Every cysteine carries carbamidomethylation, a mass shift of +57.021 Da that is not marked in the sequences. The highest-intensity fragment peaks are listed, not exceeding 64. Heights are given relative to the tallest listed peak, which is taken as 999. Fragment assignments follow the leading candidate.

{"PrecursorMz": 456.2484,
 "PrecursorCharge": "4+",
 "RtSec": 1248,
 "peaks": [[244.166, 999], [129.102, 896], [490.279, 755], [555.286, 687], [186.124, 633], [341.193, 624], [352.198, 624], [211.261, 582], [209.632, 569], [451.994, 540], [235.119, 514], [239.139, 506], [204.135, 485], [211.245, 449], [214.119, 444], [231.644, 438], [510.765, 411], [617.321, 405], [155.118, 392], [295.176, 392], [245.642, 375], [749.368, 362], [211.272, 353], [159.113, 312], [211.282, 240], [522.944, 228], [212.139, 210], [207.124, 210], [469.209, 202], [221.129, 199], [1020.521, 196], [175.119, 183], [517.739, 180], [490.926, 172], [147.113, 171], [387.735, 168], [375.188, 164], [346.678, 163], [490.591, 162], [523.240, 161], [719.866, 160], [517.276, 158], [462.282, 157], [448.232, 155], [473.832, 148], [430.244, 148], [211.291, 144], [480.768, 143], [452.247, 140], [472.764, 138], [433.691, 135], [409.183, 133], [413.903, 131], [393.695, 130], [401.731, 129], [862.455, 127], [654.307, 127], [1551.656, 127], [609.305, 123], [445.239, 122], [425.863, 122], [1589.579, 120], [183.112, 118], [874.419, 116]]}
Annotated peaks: y1 = 147.113, y2 = 204.135, y3 = 341.193, y5 = 555.286, y6(2+) = 346.678, y7 = 749.368, y7(2+) = 375.188, y8 = 862.455, y10 = 1020.521, y10(2+) = 510.765, y12(2+) = 617.321, y14(3+) = 490.591, y15(3+) = 522.944, b4 = 490.279, b4(2+) = 245.642, b5(2+) = 295.176, b6(2+) = 352.198, b7(2+) = 401.731, b8(2+) = 430.244, b9(2+) = 480.768, y1-H2O = 129.102, y2-H2O = 186.124, b2-NH3 = 239.139, a4 = 462.282, p-NH3(4+) = 451.994, int. PH-CO = 207.124, int. VN = 214.119, int. PH = 235.119, int. GHVD = 409.183, int. PHVN = 448.232, p-NH3(4+) 13C = 452.247, y14(3+) 13C = 490.926
Suggested sequence: (+26)-TKPHVNVGTIGHVDHGK (confidence 0.80)
Precursor neutral mass: 1820.964 Da

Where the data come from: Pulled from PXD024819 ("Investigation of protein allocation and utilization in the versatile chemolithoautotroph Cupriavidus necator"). Species of origin: Cupriavidus necator H16. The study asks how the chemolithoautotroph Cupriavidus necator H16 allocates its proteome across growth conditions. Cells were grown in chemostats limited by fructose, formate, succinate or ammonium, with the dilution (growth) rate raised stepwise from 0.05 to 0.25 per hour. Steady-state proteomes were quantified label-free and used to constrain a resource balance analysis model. The sample: strain: H16 (DSM 428); genome: GCA_000009285.2; material: whole cells; setting: chemostat steady state; medium: minimal medium, ammonium limitation (fructose carbon source); dilution rate: 0.20 per hour. Digestion protease: trypsin. Spectra from Q Exactive HF, fragmentation method HCD.